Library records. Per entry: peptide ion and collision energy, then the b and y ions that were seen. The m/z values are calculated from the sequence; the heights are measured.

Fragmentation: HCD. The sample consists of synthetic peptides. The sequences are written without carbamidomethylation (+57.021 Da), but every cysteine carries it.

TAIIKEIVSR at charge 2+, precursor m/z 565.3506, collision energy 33
```text
173.09 41.7 <b2>
175.12 14.2 <y1>
262.15 7.2 <y2>
286.18 62.4 <b3>
361.22 7.9 <y3>
366.22 22.1 <y6^2>
399.26 6.5 <b4>
422.77 19.0 <y7^2>
474.30 19.0 <y4>
479.31 35.3 <y8^2>
514.83 12.5 <y9^2>
603.35 68.1 <y5>
656.40 3.9 <b6>
731.44 100.0 <y6>
769.48 1.5 <b7>
844.53 68.5 <y7>
955.58 2.1 <b9>
957.61 17.3 <y8>
```

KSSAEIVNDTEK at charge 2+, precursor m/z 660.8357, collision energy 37
```text
147.11 100.0 <y1>
216.13 38.5 <b2>
377.20 44.4 <y3>
492.23 55.2 <y4>
606.27 64.1 <y5>
616.33 50.0 <b6>
705.34 93.1 <y6>
818.43 43.3 <y7>
1105.54 65.2 <y10>
1192.57 76.0 <y11>
```

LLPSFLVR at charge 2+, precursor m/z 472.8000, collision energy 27
```text
175.12 1.5 <y1>
227.18 10.5 <b2>
274.19 1.1 <y2>
359.72 100.0 <y6^2>
387.27 2.2 <y3>
416.26 1.3 <y7^2>
534.34 9.5 <y4>
621.37 14.3 <y5>
718.42 62.9 <y6>
831.51 0.8 <y7>
```

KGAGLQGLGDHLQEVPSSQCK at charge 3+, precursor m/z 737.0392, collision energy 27
```text
147.11 11.6 <y1>
307.14 18.9 <y2>
517.77 57.9 <b11^2>
574.31 30.7 <b12^2>
638.34 48.8 <b13^2>
656.82 14.5 <y11^2>
702.87 64.0 <b14^2>
706.32 95.2 <y6>
752.40 100.0 <b15^2>
805.39 25.3 <y7>
827.90 14.0 <y15^2>
844.44 34.7 <b17^2>
891.93 11.8 <y16^2>
897.48 20.9 <b10>
934.43 26.1 <y8>
951.99 11.8 <b19^2>
1034.54 17.6 <b11>
1062.49 28.5 <y9>
```

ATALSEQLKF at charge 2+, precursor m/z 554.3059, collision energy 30
```text
166.09 42.6 <y1>
173.09 57.6 <b2>
244.13 16.0 <b3>
294.18 41.1 <y2>
357.21 8.9 <b4>
376.20 1.6 <y6^2>
407.27 10.9 <y3>
432.74 6.1 <y7^2>
518.79 2.6 <y9^2>
535.32 10.1 <y4>
573.29 1.6 <b6>
664.37 17.2 <y5>
701.35 7.4 <b7>
751.40 100.0 <y6>
814.43 5.4 <b8>
864.48 54.5 <y7>
935.52 82.8 <y8>
942.53 0.9 <b9>
1036.57 6.2 <y9>
```

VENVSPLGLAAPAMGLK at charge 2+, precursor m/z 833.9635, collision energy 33
```text
147.11 8.5 <y1>
229.12 31.5 <b2>
260.20 2.2 <y2>
317.22 7.3 <y3>
343.16 67.0 <b3>
442.23 11.5 <b4>
448.26 9.3 <y4>
529.26 9.5 <b5>
569.84 12.0 <y12^2>
613.35 2.6 <y13^2>
616.35 80.8 <y6>
687.39 31.2 <y7>
758.42 30.5 <y8>
871.51 11.4 <y9>
928.53 40.3 <y10>
1041.61 11.3 <y11>
1138.67 100.0 <y12>
1225.70 42.1 <y13>
```

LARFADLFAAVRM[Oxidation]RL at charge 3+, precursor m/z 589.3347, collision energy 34
```text
132.10 16.2 <y1>
185.13 13.6 <b2>
288.20 4.7 <y2>
337.68 7.1 <b6^2>
341.23 12.8 <b3>
394.23 6.8 <b7^2>
467.76 11.2 <b8^2>
490.28 13.3 <y8^2>
503.28 8.4 <b9^2>
538.80 3.4 <b10^2>
546.82 40.8 <y9^2>
559.34 22.4 <b5>
604.33 4.1 <y10^2>
639.85 4.7 <y11^2>
666.38 5.9 <b12^2>
674.36 100.0 <b6>
713.39 13.4 <y12^2>
761.45 3.6 <y6>
787.45 53.4 <b7>
934.51 18.8 <b8>
1005.55 5.7 <b9>
1076.59 3.8 <b10>
```

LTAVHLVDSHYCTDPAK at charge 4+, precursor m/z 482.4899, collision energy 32
```text
147.11 32.5 <y1>
215.14 10.0 <b2>
218.15 14.8 <y2>
261.66 0.6 <b5^2>
286.18 1.2 <b3>
315.20 100.0 <y3>
427.69 1.6 <y7^2>
430.23 3.8 <y4>
496.22 4.2 <y8^2>
514.91 20.6 <y13^3>
522.30 9.5 <b5>
531.28 4.8 <y5>
539.73 17.3 <y9^2>
547.93 4.6 <y14^3>
571.61 5.1 <y15^3>
597.25 5.7 <y10^2>
605.29 12.9 <y16^3>
646.78 12.3 <y11^2>
691.31 14.2 <y6>
703.32 14.4 <y12^2>
771.85 12.4 <y13^2>
806.87 1.3 <b14^2>
821.39 2.9 <y14^2>
854.37 17.5 <y7>
991.43 1.5 <y8>
1078.46 1.7 <y9>
1193.49 2.9 <y10>
1292.56 2.7 <y11>
1405.64 0.7 <y12>
```

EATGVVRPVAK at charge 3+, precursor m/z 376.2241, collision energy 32
```text
147.11 68.4 <y1>
201.09 4.6 <b2>
218.15 34.0 <y2>
285.69 12.0 <y5^2>
335.22 56.0 <y6^2>
384.76 32.3 <y7^2>
413.27 100.0 <y8^2>
414.27 22.8 <y4>
463.79 40.1 <y9^2>
570.37 19.1 <y5>
669.44 45.5 <y6>
768.51 11.0 <y7>
825.53 22.5 <y8>
```

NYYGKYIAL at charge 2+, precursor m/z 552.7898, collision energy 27
```text
132.10 66.0 <y1>
203.14 43.0 <y2>
278.11 45.2 <b2>
441.18 15.7 <b3>
479.29 8.8 <y4>
664.40 39.0 <y6>
827.47 100.0 <y7>
902.44 21.0 <b7>
```

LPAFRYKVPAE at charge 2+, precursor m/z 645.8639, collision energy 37
```text
148.06 8.2 <y1>
211.14 8.0 <b2>
219.10 25.7 <y2>
282.18 3.6 <b3>
316.15 100.0 <y3>
415.22 5.5 <y4>
429.25 0.8 <b4>
431.74 10.8 <y7^2>
438.76 2.0 <b7^2>
488.29 7.6 <b8^2>
536.82 1.6 <b9^2>
585.35 10.2 <b5>
589.32 17.2 <y10^2>
748.41 5.1 <b6>
862.48 36.5 <y7>
876.51 62.0 <b7>
975.58 46.7 <b8>
1009.55 5.6 <y8>
1080.58 19.7 <y9>
1177.64 16.6 <y10>
```

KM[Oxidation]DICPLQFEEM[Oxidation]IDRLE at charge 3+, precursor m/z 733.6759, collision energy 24
```text
148.06 100.0 <y1>
261.14 63.1 <y2>
381.17 26.8 <b6^2>
437.71 14.2 <b7^2>
501.74 20.2 <b8^2>
532.27 29.4 <y4>
575.28 20.1 <b9^2>
599.28 11.2 <y9^2>
639.80 12.8 <b10^2>
645.36 14.3 <y5>
664.28 44.9 <b5>
704.32 14.9 <b11^2>
777.84 9.6 <b12^2>
792.39 15.5 <y6>
874.42 29.2 <b7>
921.43 25.8 <y7>
969.94 31.6 <b15^2>
1002.47 24.2 <b8>
1050.48 25.0 <y8>
1197.55 18.3 <y9>
```

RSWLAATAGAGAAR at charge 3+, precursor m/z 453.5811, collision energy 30
```text
175.12 16.5 <y1>
223.13 2.6 <y5^2>
246.16 9.3 <y2>
251.64 0.9 <y6^2>
272.16 1.0 <b4^2>
287.16 1.0 <y7^2>
307.67 5.4 <b5^2>
317.19 4.7 <y3>
337.68 0.9 <y8^2>
343.19 2.2 <b6^2>
374.21 41.2 <y4>
393.72 4.6 <b7^2>
429.24 1.0 <b8^2>
430.22 7.1 <b3>
445.25 23.0 <y5>
493.26 0.8 <b10^2>
502.27 100.0 <y6>
543.30 29.8 <b4>
558.30 0.9 <y12^2>
573.31 33.1 <y7>
614.34 38.8 <b5>
674.36 13.2 <y8>
685.38 31.3 <b6>
745.40 4.5 <y9>
786.43 12.6 <b7>
816.43 0.9 <y10>
857.46 2.0 <b8>
914.48 5.8 <b9>
```

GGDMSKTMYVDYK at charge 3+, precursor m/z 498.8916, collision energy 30
```text
115.05 26.7 <b2>
147.11 22.0 <y1>
230.08 34.3 <b3>
262.64 1.1 <y4^2>
310.18 100.0 <y2>
344.17 4.5 <y5^2>
361.12 0.9 <b4>
425.20 35.9 <y3>
448.15 4.6 <b5>
524.26 48.0 <y8^2>
524.27 48.0 <y4>
567.78 33.3 <y9^2>
576.24 4.9 <b6>
633.30 31.0 <y10^2>
677.29 22.0 <b7>
687.33 54.4 <y5>
690.81 26.2 <y11^2>
719.32 4.0 <y12^2>
808.33 13.2 <b8>
818.38 20.5 <y6>
919.42 44.3 <y7>
971.40 5.5 <b9>
1047.52 4.6 <y8>
1134.55 6.1 <y9>
```